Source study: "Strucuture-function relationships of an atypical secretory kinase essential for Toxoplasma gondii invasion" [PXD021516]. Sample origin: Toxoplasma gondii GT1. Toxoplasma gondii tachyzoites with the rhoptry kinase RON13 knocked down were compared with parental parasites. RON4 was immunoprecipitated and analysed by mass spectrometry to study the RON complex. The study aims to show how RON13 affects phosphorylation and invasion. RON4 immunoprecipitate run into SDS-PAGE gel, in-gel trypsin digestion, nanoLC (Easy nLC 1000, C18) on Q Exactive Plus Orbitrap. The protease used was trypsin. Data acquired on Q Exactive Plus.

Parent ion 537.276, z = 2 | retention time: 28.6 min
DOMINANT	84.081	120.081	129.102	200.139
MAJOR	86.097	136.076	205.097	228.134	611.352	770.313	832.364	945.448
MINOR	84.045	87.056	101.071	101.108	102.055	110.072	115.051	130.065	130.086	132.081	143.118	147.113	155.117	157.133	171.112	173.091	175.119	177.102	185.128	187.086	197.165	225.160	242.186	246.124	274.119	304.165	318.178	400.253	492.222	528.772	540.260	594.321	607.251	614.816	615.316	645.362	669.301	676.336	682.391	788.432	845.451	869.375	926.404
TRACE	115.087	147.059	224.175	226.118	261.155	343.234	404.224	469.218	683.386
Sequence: KLYEAYMR (very high, 99%)
Elemental formula: C49H76N12O13S
Explained intensity: 32%
Backbone bonds with an ion: 6 of 7
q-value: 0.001
Source protein: Dense granule protein DG32 (TGGT1_297880, A0A125YME3)
Protein's organism: Toxoplasma gondii
Measured neutral mass: 1072.537 Da
Order taken from the database: Y6-M7
Peak annotations:
imm E-18: 84.045
imm K-17: 84.081
imm L/I: 86.097
a1: 101.108
imm E: 102.055
imm Y: 136.076
y1: 175.119
b2-18: 224.175
b2-17: 225.160
b2: 242.186
y3: 469.218
y4: 540.260
y5: 669.301
y6: 832.364
y7: 945.448